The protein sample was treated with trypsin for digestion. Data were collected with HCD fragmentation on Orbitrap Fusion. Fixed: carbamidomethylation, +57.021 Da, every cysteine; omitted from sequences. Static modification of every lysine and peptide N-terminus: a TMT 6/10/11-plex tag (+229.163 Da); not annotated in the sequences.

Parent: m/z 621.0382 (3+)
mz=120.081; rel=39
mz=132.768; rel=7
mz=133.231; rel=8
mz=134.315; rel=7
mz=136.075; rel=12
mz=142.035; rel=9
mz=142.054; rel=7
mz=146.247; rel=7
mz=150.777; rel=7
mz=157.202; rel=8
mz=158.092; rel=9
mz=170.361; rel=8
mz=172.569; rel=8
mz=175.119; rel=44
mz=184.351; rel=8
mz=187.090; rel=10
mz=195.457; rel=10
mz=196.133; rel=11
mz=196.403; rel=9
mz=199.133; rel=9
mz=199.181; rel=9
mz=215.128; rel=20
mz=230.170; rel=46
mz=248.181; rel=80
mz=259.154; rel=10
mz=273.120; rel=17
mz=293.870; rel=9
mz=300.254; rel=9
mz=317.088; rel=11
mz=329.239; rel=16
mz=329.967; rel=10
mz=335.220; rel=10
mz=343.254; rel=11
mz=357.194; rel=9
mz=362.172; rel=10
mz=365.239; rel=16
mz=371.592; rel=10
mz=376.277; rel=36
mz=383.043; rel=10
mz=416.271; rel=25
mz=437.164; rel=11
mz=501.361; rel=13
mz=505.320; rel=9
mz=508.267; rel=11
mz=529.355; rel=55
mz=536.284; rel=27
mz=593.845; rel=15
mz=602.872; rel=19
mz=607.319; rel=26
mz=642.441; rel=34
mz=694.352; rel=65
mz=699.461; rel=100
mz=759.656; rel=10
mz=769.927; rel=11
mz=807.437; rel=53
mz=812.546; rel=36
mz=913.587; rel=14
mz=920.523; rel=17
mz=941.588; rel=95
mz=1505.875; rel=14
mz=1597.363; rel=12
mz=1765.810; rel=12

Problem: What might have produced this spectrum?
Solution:
- VSLLGLEILSAFVDR, 0.99

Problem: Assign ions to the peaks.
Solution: 120.081 = Imm-F; 158.092 = y1-NH3; 175.119 = y1; 230.170 = whole tag; 273.120 = y2-NH3; 329.239 = b1; 362.172 = internal-FVD; 416.271 = b2; 501.361 = a3; 529.355 = b3; 536.284 = y4; 607.319 = y5; 642.441 = b4; 694.352 = y6; 699.461 = b5; 807.437 = y7; 812.546 = b6; 913.587 = a7; 920.523 = y8; 941.588 = b7

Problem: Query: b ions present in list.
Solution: b1, b2, b3, b4, b5, b6 and b7.

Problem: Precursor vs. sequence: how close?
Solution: Computed m/z 621.0381, giving +0.2 ppm error.

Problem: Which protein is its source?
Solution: RCG26070, isoform CRA_a (rCG_26070, A6I3M3), residues 66 to 80 (not unique: other genes encoding it, 1).

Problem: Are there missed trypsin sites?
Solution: Count: 0.